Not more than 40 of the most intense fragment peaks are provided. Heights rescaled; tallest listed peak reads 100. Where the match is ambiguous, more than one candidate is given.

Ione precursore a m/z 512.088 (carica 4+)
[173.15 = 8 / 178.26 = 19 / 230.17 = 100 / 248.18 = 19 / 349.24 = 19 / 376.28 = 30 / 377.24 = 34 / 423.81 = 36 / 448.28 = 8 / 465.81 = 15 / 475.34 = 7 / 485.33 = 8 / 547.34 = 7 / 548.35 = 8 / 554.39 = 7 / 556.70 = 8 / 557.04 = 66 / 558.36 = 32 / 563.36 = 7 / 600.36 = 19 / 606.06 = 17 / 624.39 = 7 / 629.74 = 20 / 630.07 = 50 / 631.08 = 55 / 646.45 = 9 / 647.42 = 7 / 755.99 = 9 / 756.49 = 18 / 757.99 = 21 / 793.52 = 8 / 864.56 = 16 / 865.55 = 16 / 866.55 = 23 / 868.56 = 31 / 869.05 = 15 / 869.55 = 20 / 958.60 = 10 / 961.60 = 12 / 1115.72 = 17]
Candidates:
1. [TMT6plex]-FPVK[TMT6plex]PGDLK[TMT6plex]K[TMT6plex] | 90%
Molecular formula: C86[13C]16H169N17[15N]4O21
Matched intensity: 45%
Backbone bonds with an ion: 4 of 9
Observed mass: 2044.323 Da
Order not shown by the fragments: P2-K4, P5-D7, L8-K9
Ions assigned: 230.17 cleaved tag, 349.24 a1, 376.28 y1, 377.24 b1, 423.81 y3^2, 465.81 b4^2, 554.39 PVK[TMT6plex] internal, 557.04 y9^3, 558.36 y6^2, 600.36 b7^2, 1115.72 y6

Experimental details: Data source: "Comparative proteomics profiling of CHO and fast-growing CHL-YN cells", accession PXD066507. Sampled organism(s): Cricetulus griseus. Conditions of this sample: tmt channels: CHO-K1-IgG cells, CHL-YN-IgG cells, lung tissue (triplicates); fraction: 23. Enzyme used for proteolysis: trypsin. Acquired on Orbitrap Fusion Lumos with HCD.